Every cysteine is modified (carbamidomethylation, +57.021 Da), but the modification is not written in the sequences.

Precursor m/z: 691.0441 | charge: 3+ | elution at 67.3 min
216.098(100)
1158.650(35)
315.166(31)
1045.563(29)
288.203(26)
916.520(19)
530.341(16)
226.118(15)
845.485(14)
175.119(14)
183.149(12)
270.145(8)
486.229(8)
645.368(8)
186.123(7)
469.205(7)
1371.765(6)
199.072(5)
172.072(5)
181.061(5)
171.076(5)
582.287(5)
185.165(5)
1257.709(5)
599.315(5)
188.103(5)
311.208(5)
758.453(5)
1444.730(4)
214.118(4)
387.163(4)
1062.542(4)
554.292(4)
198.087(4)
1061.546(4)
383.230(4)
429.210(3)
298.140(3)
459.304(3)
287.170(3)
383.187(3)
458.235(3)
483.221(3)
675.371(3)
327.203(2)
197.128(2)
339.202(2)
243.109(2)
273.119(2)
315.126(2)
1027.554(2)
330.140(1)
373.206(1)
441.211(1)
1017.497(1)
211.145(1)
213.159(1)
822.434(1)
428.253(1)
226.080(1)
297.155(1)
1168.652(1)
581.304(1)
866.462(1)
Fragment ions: 175.12 y1 +R, 459.30 y4 +GVK, 530.34 y5 +A, 645.37 y6 +D, 758.45 y7 +I, 845.49 y8 +S, 916.52 y9 +A, 1045.56 y10 +E, 1158.65 y11 +I, 1257.71 y12 +V, 1371.77 y13 +N, 822.43 y16^2+ +GSQ, 216.10 b2 +TN, 315.17 b3 +V, 428.25 b4 +L, 1027.55 y10-H2O, 198.09 b2-H2O, 199.07 b2-NH3, 297.16 b3-H2O, 298.14 b3-NH3, 554.29 b6-H2O, 188.10 a2, 287.17 a3, 185.17 internal VL-CO, 186.12 internal NV-CO, 213.16 internal VL, 214.12 internal NV, 243.11 internal QN, 273.12 internal GSQ, 327.20 internal NVL, 330.14 internal SQN, 387.16 internal GSQN, 429.21 internal SQNV
Best match: TNVLGSQNVIEASIDAGVKR
How sure: 99%
Error: +1.7 ppm
Share of listed intensity explained: 70%
Bond coverage: 14 of 19
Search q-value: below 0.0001
Residues the ladder does not order: T1-N2, G5-Q7, G17-K19

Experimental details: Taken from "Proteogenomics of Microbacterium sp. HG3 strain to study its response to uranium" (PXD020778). The biological source of the sample is Microbacterium sp. Sample conditions: strain: HG3. For digestion, trypsin was used. Analysis was carried out on Q Exactive HF.